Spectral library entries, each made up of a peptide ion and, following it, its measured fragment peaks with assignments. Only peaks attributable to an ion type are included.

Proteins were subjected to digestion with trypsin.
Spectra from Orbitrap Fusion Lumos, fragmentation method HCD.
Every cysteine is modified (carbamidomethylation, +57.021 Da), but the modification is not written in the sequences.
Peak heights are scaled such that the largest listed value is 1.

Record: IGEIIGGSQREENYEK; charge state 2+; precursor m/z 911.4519
129.103(0.18) [y1-18]
130.087(0.13) [y1-17]
136.076(0.08) [imm. Y]
147.113(0.23) [y1]
171.113(0.18) [b2]
243.135(0.07) [int EI]
258.145(0.13) [y2-18]
272.161(0.09) [a3]
276.156(0.17) [y2]
300.156(1.00) [b3]
385.246(0.32) [a4]
413.241(0.59) [b4]
439.220(0.15) [y3]
498.330(0.09) [a5]
526.326(0.08) [b5]
553.263(0.12) [y4]
648.796(0.07) [y11^2]
692.348(0.05) [b13^2]
705.337(0.16) [y12^2]
761.879(0.18) [y13^2]
826.401(0.06) [y14^2]
854.912(0.18) [y15^2]
902.451(0.10) [precursor-18^2]
902.946(0.21) [precursor-17^2]
1239.561(0.11) [y10]
1269.645(0.10) [b12]
1278.569(0.05) [y11-18]
1279.562(0.11) [y11-17]
1296.583(0.54) [y11]
1383.686(0.09) [b13]
1409.668(0.21) [y12]
Estimated confidence: confident, 99%